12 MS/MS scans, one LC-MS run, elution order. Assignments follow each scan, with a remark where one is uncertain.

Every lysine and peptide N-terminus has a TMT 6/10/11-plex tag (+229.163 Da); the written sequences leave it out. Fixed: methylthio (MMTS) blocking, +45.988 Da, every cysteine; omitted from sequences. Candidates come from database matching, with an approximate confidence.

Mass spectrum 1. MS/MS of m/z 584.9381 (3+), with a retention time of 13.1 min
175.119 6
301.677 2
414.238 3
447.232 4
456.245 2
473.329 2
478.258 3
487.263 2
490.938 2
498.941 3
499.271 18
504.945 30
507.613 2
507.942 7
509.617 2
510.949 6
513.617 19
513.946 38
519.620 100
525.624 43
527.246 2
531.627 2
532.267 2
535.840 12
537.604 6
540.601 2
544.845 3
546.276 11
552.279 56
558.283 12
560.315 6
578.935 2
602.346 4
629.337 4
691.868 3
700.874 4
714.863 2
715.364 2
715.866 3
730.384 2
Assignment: RSES[Phospho]RTS[Phospho]LGSQR
Confidence in the match: 75%
Other contenders: RSES[Phospho]RT[Phospho]SLGSQR - 20%
Fragment assignments, taking the likeliest candidate: 175.119 (y1+); 301.677 (b3++); 414.238 (b5-H3PO4++); 447.232 (y4+); 527.246 (y9-H3PO4++); 552.279 (p-H3PO4+++); 560.315 (y5+); 578.935 (p-H2O+++); 602.346 (b3+); 629.337 (y6-H3PO4+); 730.384 (y7-H3PO4+)

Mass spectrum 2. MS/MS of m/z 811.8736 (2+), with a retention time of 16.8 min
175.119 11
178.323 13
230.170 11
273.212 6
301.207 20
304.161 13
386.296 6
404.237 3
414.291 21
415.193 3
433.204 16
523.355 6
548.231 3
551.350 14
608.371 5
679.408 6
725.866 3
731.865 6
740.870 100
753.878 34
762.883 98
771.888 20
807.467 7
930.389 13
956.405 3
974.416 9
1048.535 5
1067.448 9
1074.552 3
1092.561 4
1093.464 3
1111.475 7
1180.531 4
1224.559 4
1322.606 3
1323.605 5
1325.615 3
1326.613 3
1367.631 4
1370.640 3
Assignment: ALHGAQTS[Phospho]DEER
Confidence in the match: 65%
Other contenders: ALHGAQT[Phospho]SDEER - 35%
Fragment assignments, taking the likeliest candidate: 175.119 (y1+); 230.170 (intact tag); 273.212 (a1+); 301.207 (b1+); 304.161 (y2+); 386.296 (a2+); 404.237 (b6++); 414.291 (b2+); 415.193 (y3-H2O+); 433.204 (y3+); 523.355 (a3+); 548.231 (y4+); 551.350 (b3+); 608.371 (b4+); 679.408 (b5+); 762.883 (p-H3PO4++); 807.467 (b6+); 974.416 (y9-H3PO4+); 1092.561 (b9-H3PO4+); 1111.475 (y10-H3PO4+); 1224.559 (y11-H3PO4+)

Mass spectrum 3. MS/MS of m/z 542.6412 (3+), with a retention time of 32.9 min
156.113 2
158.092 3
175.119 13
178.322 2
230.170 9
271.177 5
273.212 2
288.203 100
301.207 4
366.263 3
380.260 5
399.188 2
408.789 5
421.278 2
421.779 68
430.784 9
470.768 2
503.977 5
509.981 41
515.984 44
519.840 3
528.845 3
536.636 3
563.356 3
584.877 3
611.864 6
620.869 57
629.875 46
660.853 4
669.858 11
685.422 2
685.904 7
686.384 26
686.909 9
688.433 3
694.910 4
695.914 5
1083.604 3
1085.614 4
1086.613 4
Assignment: ATKT[Phospho]PVSDLR
Confidence in the match: 98%
Other contenders: none in contention
Mods: phosphorylation on T4 | Bond coverage: 5 of 9
Fragment assignments: 158.092 (y1-NH3+); 175.119 (y1+); 230.170 (intact tag); 271.177 (y2-NH3+); 273.212 (a1+); 288.203 (y2+); 301.207 (b1+); 380.260 (b3++); 399.188 (int. PVSD); 421.779 (b4-H3PO4++); 470.768 (b4++); 509.981 (p-H3PO4+++); 519.840 (b6-H3PO4++); 536.636 (p-H2O+++); 563.356 (b7-H3PO4++); 620.869 (b8-H3PO4++); 660.853 (b8-H2O++); 669.858 (b8++); 686.384 (y6+)

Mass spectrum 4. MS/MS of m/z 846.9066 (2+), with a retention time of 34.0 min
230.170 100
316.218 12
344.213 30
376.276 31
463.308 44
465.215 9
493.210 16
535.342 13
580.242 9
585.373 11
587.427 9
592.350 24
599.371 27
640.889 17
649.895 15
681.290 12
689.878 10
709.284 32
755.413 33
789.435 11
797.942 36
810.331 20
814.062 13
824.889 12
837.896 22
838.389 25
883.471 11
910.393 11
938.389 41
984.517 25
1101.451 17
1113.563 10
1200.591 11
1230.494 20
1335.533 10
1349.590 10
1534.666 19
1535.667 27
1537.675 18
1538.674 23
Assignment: NCSETQYESK
Confidence in the match: 99%
Other contenders: none in contention
Mods: only the fixed ones | Bond coverage: 9 of 9
Fragment assignments: 230.170 (intact tag); 316.218 (a1+); 344.213 (b1+); 376.276 (y1+); 463.308 (y2+); 465.215 (a2+); 493.210 (b2+); 580.242 (b3+); 592.350 (y3+); 681.290 (a4+); 709.284 (b4+); 755.413 (y4+); 810.331 (b5+); 837.896 (p-H2O++); 838.389 (p-NH3++); 883.471 (y5+); 910.393 (a6+); 938.389 (b6+); 984.517 (y6+); 1101.451 (b7+); 1113.563 (y7+); 1200.591 (y8+); 1230.494 (b8+); 1349.590 (y9+)

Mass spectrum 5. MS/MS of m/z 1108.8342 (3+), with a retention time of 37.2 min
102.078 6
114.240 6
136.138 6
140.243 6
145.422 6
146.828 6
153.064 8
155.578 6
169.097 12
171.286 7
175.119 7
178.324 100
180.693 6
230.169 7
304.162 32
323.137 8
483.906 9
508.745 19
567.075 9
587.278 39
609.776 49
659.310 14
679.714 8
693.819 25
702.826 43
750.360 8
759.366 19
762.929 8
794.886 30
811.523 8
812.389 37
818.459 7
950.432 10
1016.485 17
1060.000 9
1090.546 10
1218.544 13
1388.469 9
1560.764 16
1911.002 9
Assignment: EARGEEDSDVSLAPAVQQM[Oxidation]SS[Phospho]PQPADER
Confidence in the match: 75%
Other contenders: EARGEEDSDVSLAPAVQQM[Oxidation]S[Phospho]SPQPADER - 10%
Fragment assignments, taking the likeliest candidate: 169.097 (int. AP); 175.119 (y1+); 230.169 (intact tag); 304.162 (y2+); 508.745 (b7++); 587.278 (y5+); 609.776 (b9++); 659.310 (b10++); 693.819 (b11-H2O++); 702.826 (b11++); 750.360 (b12-H2O++); 759.366 (b12++); 794.886 (b13++); 812.389 (y7+); 1016.485 (b7+); 1218.544 (b9+)

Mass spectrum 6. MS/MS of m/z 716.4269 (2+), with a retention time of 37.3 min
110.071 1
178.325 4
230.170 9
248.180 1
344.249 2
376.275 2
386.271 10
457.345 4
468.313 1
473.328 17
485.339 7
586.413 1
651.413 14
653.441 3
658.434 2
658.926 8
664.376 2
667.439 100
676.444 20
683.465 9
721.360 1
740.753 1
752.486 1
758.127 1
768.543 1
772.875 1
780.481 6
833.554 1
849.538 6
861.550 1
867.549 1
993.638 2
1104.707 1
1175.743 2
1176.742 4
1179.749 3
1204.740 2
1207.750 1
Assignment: RVPS[Phospho]PLPK
Confidence in the match: 99%
Other contenders: none in contention
Mods: phosphorylation on S4 | Bond coverage: 6 of 7
Fragment assignments: 230.170 (intact tag); 376.275 (y1+); 386.271 (b1+); 457.345 (a2+); 468.313 (b2-NH3+); 473.328 (y2+); 485.339 (b2+); 586.413 (y3+); 651.413 (b4-H3PO4+); 667.439 (p-H3PO4++); 683.465 (y4+); 752.486 (y5-H3PO4+); 849.538 (y6-H3PO4+); 861.550 (b6-H3PO4+)

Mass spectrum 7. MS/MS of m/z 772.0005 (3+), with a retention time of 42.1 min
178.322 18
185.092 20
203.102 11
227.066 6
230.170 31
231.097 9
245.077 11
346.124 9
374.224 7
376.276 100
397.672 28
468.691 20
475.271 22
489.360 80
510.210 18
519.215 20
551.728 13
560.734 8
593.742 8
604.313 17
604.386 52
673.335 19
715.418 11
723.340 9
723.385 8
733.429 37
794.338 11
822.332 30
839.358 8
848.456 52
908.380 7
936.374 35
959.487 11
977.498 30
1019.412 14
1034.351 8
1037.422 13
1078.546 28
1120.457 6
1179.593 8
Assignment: GSTES[Phospho]CNTTTEDEDLK
Confidence in the match: 99%
Other contenders: none in contention
Mods: phosphorylation on S5 | Bond coverage: 12 of 15
Fragment assignments: 185.092 (int. TT-H2O); 203.102 (int. TT); 227.066 (int. ED-H2O); 230.170 (intact tag); 231.097 (int. TE); 245.077 (int. ED); 346.124 (int. TED); 374.224 (b2+); 376.276 (y1+); 475.271 (b3+); 489.360 (y2+); 604.313 (b4+); 604.386 (y3+); 673.335 (b5-H3PO4+); 715.418 (y4-H2O+); 733.429 (y4+); 822.332 (b6-H3PO4+); 848.456 (y5+); 936.374 (b7-H3PO4+); 959.487 (y6-H2O+); 977.498 (y6+); 1034.351 (b7+); 1037.422 (b8-H3PO4+); 1078.546 (y7+); 1179.593 (y8+)

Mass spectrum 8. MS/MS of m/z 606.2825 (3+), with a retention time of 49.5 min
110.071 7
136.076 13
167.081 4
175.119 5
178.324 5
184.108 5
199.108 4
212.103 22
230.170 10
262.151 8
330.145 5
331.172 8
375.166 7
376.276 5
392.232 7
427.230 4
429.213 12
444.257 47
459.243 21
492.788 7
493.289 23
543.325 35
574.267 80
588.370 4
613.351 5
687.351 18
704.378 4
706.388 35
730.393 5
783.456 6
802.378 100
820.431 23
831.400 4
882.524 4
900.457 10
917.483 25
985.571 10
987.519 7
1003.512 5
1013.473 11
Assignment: GGDDLDPNYVLS[Phospho]SR
Confidence in the match: 90%
Other contenders: GGDDLDPNYVLSS[Phospho]R - 5%
Mods: phosphorylation on S12 | Bond coverage: 7 of 13
Fragment assignments, taking the likeliest candidate: 136.076 (imm(Y)); 175.119 (y1+); 184.108 (int. PN-CO); 212.103 (int. PN); 230.170 (intact tag); 262.151 (y2+); 331.172 (y3-H3PO4+); 375.166 (int. PNY); 444.257 (y4-H3PO4+); 459.243 (b3+); 543.325 (y5-H3PO4+); 574.267 (b4+); 687.351 (b5+); 706.388 (y6-H3PO4+); 802.378 (b6+); 820.431 (y7-H3PO4+); 917.483 (y8-H3PO4+); 1013.473 (b8+)

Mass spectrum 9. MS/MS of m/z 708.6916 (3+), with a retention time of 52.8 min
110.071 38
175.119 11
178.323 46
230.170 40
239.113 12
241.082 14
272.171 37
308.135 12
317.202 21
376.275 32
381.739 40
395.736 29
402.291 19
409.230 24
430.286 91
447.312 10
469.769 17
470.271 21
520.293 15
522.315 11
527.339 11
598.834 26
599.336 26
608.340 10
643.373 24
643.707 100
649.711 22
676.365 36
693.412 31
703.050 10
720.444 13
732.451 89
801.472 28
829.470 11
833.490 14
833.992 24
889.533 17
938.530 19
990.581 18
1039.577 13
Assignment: SLPPS[Phospho]PVTHS[Phospho]PLLHPR
Confidence in the match: 99%
Other contenders: none in contention
Mods: phosphorylation on S5 and phosphorylation on S10 | Bond coverage: 8 of 15
Fragment assignments: 110.071 (imm(H)); 175.119 (y1+); 230.170 (intact tag); 239.113 (int. TH); 272.171 (y2+); 317.202 (b1+); 402.291 (a2+); 409.230 (y3+); 430.286 (b2+); 469.769 (y8-H3PO4++); 520.293 (y9-H3PO4++); 522.315 (y4+); 527.339 (b3+); 693.412 (b5-H3PO4+); 732.451 (y6+); 801.472 (y7-H3PO4+); 889.533 (b7-H3PO4+); 938.530 (y8-H3PO4+); 990.581 (b8-H3PO4+); 1039.577 (y9-H3PO4+)

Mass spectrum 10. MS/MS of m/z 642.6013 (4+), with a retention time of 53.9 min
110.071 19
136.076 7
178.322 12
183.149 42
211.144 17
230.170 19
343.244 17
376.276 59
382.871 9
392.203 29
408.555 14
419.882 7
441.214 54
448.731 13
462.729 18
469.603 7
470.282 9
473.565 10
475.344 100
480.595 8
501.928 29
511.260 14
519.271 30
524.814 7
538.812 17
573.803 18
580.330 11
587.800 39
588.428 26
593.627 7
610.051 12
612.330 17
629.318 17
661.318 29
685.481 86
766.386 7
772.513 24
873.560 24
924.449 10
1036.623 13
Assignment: RS[Phospho]SQGVLHM[Oxidation]PLYTSPIVK
Confidence in the match: 50%
Other contenders: RSS[Phospho]QGVLHM[Oxidation]PLYTSPIVK - 45%
Fragment assignments, taking the likeliest candidate: 110.071 (imm(H)); 136.076 (imm(Y)); 183.149 (int. PL-CO); 211.144 (int. PL); 230.170 (intact tag); 343.244 (y4++); 376.276 (y1+); 392.203 (b8+++); 441.214 (b9+++); 462.729 (b6++); 470.282 (b7-H3PO4++); 473.565 (b10+++); 475.344 (y2+); 511.260 (b11+++); 519.271 (b7++); 538.812 (b8-H3PO4++); 587.800 (b8++); 588.428 (y3+); 612.330 (b9-H3PO4++); 661.318 (b9++); 685.481 (y4+); 766.386 (b11++); 772.513 (y5+); 873.560 (y6+); 924.449 (b6+); 1036.623 (y7+)

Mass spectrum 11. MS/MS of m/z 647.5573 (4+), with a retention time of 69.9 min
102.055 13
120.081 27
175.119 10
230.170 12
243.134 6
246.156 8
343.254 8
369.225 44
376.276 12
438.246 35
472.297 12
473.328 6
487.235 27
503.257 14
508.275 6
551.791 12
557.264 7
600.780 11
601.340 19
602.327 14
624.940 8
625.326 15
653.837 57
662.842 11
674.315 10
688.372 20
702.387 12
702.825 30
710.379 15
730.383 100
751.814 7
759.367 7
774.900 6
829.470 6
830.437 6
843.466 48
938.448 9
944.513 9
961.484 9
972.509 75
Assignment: LEEELELGFSAS[Phospho]PPSRS[Phospho]PPR
Confidence in the match: 80%
Other contenders: LEEELELGFSAS[Phospho]PPS[Phospho]RSPPR - 15%
Fragment assignments, taking the likeliest candidate: 102.055 (imm(E)); 120.081 (imm(F)); 175.119 (y1+); 230.170 (intact tag); 243.134 (int. EL); 343.254 (b1+); 369.225 (y3+); 438.246 (y4-H3PO4+); 472.297 (b2+); 487.235 (y8++); 557.264 (y10-H3PO4++); 600.780 (y11-H3PO4++); 601.340 (b3+); 674.315 (y5-H2O+); 702.387 (a4+); 702.825 (y13-H3PO4++); 730.383 (b4+); 751.814 (y13++); 759.367 (y14-H3PO4++); 843.466 (b5+); 944.513 (a6+); 972.509 (b6+)

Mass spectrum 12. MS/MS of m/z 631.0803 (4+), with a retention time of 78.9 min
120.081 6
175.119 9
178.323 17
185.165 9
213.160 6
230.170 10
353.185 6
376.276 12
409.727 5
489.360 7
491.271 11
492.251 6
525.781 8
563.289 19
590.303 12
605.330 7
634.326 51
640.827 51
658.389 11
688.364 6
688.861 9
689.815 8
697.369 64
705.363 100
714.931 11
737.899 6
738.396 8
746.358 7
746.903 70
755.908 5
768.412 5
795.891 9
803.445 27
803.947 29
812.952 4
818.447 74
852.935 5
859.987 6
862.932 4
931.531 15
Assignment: CLAAALIVLTES[Phospho]GRSAHQVAR
Confidence in the match: 95%
Other contenders: none in contention
Mods: phosphorylation on S12 | Bond coverage: 11 of 20
Fragment assignments: 175.119 (y1+); 185.165 (int. IV-CO); 213.160 (int. IV); 230.170 (intact tag); 491.271 (y9++); 492.251 (b2+); 525.781 (y10-H3PO4++); 563.289 (b3+); 590.303 (y11-H3PO4++); 634.326 (b4+); 640.827 (y12-H3PO4++); 689.815 (y12++); 697.369 (y13-H3PO4++); 705.363 (b5+); 746.358 (y13++); 746.903 (y14-H3PO4++); 768.412 (y7+); 795.891 (y14++); 803.445 (y15-H3PO4++); 803.947 (y15-H3PO4++ M+1); 818.447 (b6+); 859.987 (y16-H3PO4++); 931.531 (b7+)

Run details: The biological source of the sample is Mus musculus. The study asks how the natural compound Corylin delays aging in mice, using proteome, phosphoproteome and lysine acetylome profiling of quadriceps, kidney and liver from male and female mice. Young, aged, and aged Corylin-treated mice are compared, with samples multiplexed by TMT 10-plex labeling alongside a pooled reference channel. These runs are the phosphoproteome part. Sample details: strain: C57BL/6J; material: quadriceps muscle; extract: TiO2 phosphopeptide enrichment (acetyl-lysine flow-through); sex: male; mixed groups: young, aged, aged + Corylin, pooled reference. Proteins were digested with trypsin. The data come from Orbitrap Fusion Lumos.